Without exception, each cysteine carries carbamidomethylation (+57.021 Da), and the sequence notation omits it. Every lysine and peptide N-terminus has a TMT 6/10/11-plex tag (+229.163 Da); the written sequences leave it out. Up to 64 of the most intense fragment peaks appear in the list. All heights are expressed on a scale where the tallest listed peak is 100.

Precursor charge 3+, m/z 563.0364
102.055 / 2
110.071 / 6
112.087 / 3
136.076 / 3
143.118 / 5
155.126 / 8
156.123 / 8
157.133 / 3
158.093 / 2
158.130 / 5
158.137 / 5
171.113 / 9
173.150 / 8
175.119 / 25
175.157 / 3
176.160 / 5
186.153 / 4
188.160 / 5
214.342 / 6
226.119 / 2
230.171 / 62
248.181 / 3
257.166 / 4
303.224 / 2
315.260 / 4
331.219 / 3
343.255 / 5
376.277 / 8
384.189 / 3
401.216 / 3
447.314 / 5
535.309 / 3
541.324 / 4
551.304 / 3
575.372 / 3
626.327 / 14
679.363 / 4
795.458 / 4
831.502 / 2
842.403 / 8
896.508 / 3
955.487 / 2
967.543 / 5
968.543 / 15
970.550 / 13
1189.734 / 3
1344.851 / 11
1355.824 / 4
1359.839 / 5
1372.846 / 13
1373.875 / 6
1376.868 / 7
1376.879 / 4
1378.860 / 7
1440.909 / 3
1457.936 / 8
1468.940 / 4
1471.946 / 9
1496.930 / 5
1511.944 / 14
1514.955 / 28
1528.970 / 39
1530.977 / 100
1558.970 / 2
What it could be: {"IGKVGNQKR": "probable, 90%"}
Modified residues: only the fixed ones; Calculated monoisotopic mass: 1686.0873 Da; Mass error: +0.0 ppm; Bonds covered: 3 of 8; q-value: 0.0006; Source protein: 26S proteasome non-ATPase regulatory subunit 7 (PSMD7, P51665); Protein positions: 26-34; Taxon: Homo sapiens; Stretches of unproven order: G2-V4, G5-K8
Peak assignments:
ion	m/z
y1	175.119
y5	831.502
y8	1344.851
b1	343.255
y1-NH3	158.093
a1	315.260
immonium R-NH3	112.087
cleaved tag	230.171

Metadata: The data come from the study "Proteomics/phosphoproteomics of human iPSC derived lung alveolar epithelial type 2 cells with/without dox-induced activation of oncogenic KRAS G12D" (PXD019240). Organism of origin: Homo sapiens. Recorded for this sample: strain: iPSC line with NKX2-1 GFP and SFTPC tdTomato reporters; material: iPSC-derived alveolar epithelial type 2 cells; genotype: doxycycline-inducible KRAS G12D in AAVS1; extract: whole proteome; tmt mix: doxycycline vs vehicle. Proteins were cut into peptides with trypsin. Recorded on Q Exactive HF-X. These are deconvoluted peaks, so an ion of higher charge, the precursor included, can appear at its 1+ m/z.